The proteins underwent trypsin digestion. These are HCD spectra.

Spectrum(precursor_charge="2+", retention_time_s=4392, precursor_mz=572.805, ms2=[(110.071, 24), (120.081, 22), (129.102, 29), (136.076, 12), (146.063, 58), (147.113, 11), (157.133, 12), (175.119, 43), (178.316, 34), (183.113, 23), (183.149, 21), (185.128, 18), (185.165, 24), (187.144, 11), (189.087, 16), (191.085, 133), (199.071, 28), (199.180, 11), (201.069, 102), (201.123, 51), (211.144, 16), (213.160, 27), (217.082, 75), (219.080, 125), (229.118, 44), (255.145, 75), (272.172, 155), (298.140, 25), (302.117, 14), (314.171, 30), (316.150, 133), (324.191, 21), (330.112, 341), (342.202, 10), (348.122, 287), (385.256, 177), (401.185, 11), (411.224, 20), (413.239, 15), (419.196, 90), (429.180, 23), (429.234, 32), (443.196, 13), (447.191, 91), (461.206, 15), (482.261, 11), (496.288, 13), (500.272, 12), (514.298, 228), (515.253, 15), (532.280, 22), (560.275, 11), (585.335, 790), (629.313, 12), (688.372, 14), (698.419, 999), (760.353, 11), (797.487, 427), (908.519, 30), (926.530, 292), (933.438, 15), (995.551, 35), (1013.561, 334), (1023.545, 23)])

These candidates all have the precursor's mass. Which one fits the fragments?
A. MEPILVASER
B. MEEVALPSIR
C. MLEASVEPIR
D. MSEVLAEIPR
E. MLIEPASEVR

MSEVLAEIPR, choice D. For the b and y ions, the match counts are 2 for A, 2 for B, 5 for C, 14 for D and 2 for E.

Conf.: very high, 99%
Peak annotations: y1 (175.119), y2 (272.172), y3 (385.256), y4 (514.298), y5 (585.335), y6 (698.419), y7 (797.487), y8 (926.530), y9 (1013.561), b2 (219.080), b3 (348.122), b4 (447.191), b5 (560.275), b7 (760.353), y2-NH3 (255.145), y4-H2O (496.288), y8-H2O (908.519), y9-H2O (995.551), b2-H2O (201.069), b3-H2O (330.112), b4-H2O (429.180), a2 (191.085), a4 (419.196), a5 (532.280), int. LA-CO (157.133), int. IP-CO (183.149), int. LA (185.128), int. VL-CO (185.165), int. SE-CO (189.087), int. SE-H2O (199.071), int. EV-CO (201.123), int. IP (211.144), int. VL (213.160), int. SE (217.082), int. EV (229.118), int. SEV-H2O (298.140), int. LAE (314.171), int. SEV (316.150), int. EVL-H2O (324.191), int. EVL (342.202), int. AEIP (411.224), int. EVLA (413.239), int. SEVL (429.234)